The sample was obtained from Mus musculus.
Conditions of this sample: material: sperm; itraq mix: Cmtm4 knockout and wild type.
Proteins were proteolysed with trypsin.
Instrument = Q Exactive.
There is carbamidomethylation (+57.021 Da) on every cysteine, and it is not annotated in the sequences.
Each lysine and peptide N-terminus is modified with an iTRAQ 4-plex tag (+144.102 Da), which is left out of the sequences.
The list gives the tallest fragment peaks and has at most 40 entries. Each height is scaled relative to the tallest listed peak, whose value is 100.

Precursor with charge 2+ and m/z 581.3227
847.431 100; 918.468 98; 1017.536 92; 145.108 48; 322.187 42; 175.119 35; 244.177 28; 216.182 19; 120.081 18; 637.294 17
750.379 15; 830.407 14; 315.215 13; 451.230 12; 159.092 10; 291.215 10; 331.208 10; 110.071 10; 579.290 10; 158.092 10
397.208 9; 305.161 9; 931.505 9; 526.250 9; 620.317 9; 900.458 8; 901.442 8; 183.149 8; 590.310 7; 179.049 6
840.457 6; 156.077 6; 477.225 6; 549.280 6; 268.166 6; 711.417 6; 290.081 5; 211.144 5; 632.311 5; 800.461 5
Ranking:
  VAPLGEEFR, 99%
Monoisotopic mass: 1160.6312 Da
Precursor error: -0.3 ppm
Explained intensity: 73%
Stretches of unproven order: G5-E6
Interpreted peaks:
ion	m/z
F immonium	120.081
tag ion	145.108
y1-NH3	158.092
y1	175.119
int. PL-CO	183.149
int. PL	211.144
a1	216.182
b1	244.177
int. PLG	268.166
y2-NH3	305.161
b2	315.215
y2	322.187
int. PLGE	397.208
y3	451.230
int. PLGEE	526.250
y5	637.294
b6	711.417
y6	750.379
y7-NH3	830.407
b7	840.457
y7	847.431
y8-H2O	900.458
y8-NH3	901.442
y8	918.468